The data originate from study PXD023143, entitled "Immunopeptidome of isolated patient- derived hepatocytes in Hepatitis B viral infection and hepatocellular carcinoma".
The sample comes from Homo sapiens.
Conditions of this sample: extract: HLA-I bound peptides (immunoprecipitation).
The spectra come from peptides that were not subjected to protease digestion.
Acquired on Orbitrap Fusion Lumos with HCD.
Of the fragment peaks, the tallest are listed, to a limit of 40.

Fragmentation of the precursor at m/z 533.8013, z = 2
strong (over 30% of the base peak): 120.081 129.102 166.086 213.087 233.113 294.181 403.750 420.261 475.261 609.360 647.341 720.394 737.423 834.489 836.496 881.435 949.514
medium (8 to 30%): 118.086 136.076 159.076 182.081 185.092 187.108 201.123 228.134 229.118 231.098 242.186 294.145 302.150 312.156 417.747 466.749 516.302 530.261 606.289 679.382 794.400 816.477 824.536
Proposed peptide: KKYPGFLDV
Confidence: 0.90
Alternative assignments: n/a
Elemental formula: C52H79N11O13
Mass error: +2.0 ppm
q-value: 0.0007
Protein match: Arylacetamide deacetylase (AADAC, P22760)
Location: 309-317
Order taken from the database: K1-Y3, P4-L7
Ions assigned: 118.09 = y1 +V | 233.11 = y2 +D | 647.34 = y6 | 420.26 = b3 +KKY | 834.49 = b7 | 417.75 = b7++ | 949.51 = b8 +D | 475.26 = b8++ | 816.48 = b7-H2O | 466.75 = b8-NH3++ | 302.15 = internal-PGF | 530.26 = internal-PGFLD | 120.08 = imm F | 136.08 = imm Y